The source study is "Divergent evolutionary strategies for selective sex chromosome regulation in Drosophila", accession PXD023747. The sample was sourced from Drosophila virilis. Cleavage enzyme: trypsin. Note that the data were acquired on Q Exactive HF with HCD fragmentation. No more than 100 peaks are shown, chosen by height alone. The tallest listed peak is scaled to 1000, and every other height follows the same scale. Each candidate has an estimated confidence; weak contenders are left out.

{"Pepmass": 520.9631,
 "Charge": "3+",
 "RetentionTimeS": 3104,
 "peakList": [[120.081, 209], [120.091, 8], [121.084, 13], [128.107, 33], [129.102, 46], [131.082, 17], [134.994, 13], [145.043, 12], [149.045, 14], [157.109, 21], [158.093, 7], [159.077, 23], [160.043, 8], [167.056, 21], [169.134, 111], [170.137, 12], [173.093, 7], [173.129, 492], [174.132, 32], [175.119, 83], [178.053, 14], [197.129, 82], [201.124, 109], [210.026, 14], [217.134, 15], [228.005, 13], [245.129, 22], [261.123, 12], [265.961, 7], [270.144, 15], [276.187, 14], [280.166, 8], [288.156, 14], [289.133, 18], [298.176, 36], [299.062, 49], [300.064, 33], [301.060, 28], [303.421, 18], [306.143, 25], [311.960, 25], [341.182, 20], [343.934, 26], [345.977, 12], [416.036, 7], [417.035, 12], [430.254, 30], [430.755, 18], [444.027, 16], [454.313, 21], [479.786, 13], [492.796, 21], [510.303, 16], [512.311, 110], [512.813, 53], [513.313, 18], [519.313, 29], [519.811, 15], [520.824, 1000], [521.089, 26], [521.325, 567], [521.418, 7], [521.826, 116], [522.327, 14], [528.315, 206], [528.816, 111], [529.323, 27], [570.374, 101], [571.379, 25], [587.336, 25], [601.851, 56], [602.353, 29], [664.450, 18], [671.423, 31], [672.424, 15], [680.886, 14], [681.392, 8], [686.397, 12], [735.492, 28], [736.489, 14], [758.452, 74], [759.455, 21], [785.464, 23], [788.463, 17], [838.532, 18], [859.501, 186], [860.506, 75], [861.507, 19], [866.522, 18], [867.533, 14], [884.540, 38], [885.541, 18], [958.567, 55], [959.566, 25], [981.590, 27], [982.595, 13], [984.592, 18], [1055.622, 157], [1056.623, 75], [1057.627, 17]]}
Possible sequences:
1. TVSAFPVTSTPVKAR (99%)
Modifications: none
Elemental formula: C70H117N19O21
Precursor mass error: +0.2 ppm
Intensity explained: 50%
Backbone bonds with an ion: 10 of 14
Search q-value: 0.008
Cleavage: one end was not made by the enzyme
Order not fixed by the main ion series: T1-V2, P11-A14
Peaks accounted for: 120.08 [Imm-F], 121.08 [Imm-F 13C], 131.08 [internal SA-CO], 157.11 [y1-H2O], 158.09 [y1-NH3], 159.08 [internal SA], 169.13 [internal PV-CO], 170.14 [internal PV-CO 13C], 173.13 [a2], 174.13 [a2 13C], 175.12 [y1], 197.13 [internal PV], 201.12 [b2], 217.13 [internal FP-CO], 245.13 [internal FP], 270.14 [b3-H2O], 280.17 [internal PVT-H2O], 288.16 [b3], 298.18 [internal PVT], 306.14 [internal SAF], 341.18 [b4-H2O], 430.25 [y8^2], 430.76 [y8^2 13C], 479.79 [y9^2], 519.31 [y10-H2O^2], 519.81 [y10-H2O^2 13C], 528.32 [y10^2], 528.82 [y10^2 13C], 529.32 [y10^2 13C2], 570.37 [y5], 571.38 [y5 13C], 601.85 [y11^2], 602.35 [y11^2 13C], 671.42 [y6], 672.42 [y6 13C], 680.89 [y13^2], 681.39 [y13^2 13C], 758.45 [y7], 759.46 [y7 13C], 859.50 [y8], 860.51 [y8 13C], 861.51 [y8 13C2], 958.57 [y9], 959.57 [y9 13C], 1055.62 [y10], 1056.62 [y10 13C], 1057.63 [y10 13C2]